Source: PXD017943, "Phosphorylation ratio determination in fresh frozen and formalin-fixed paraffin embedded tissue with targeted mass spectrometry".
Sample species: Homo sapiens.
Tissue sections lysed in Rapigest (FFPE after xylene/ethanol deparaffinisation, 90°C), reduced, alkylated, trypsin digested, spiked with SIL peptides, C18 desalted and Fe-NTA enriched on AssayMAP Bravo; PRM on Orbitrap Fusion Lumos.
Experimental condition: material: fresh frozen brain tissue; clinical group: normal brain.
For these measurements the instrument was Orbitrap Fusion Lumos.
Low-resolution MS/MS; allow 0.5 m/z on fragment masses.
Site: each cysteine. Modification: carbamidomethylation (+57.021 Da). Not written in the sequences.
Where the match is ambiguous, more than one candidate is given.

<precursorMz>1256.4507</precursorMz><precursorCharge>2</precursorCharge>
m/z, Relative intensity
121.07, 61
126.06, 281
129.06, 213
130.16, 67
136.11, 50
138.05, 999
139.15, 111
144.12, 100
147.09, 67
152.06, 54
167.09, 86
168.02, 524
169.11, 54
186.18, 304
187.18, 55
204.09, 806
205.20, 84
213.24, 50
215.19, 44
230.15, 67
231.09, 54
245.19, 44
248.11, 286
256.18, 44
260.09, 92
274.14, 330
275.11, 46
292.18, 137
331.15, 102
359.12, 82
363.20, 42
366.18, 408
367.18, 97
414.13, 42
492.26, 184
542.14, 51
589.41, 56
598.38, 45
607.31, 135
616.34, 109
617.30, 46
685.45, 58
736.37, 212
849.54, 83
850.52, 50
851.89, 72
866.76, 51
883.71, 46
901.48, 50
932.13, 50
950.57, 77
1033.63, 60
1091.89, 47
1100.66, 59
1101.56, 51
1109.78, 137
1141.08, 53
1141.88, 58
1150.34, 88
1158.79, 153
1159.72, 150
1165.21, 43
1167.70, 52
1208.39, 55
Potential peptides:
- SDGVKES(+79.97)SES(+79.97)T(+79.97)NTTIEDEDTK: very low, 15%
- SDGVKES(+79.97)SES(+79.97)TNT(+79.97)TIEDEDTK: very low, 15%
- SDGVKESS(+79.97)ES(+79.97)T(+79.97)NTTIEDEDTK: very low, 10%
- SDGVKESS(+79.97)ES(+79.97)TNT(+79.97)TIEDEDTK: very low, 5%
Peaks accounted for (best match): 147.09 y1+; 248.11 y2+; 363.20 y3+; 492.26 y4+; 607.31 y5+; 736.37 y6+; 849.54 y7+; 950.57 y8+; 260.09 b3+; 359.12 b4+; 616.34 b6+; 129.06 y1-H2O+; 230.15 y2-H2O+; 598.38 b6-H2O+; 685.45 b7-H3PO4+; 901.48 b9-H3PO4+; 331.15 a4+; 617.30 b6+ isotope; 850.52 y7+ isotope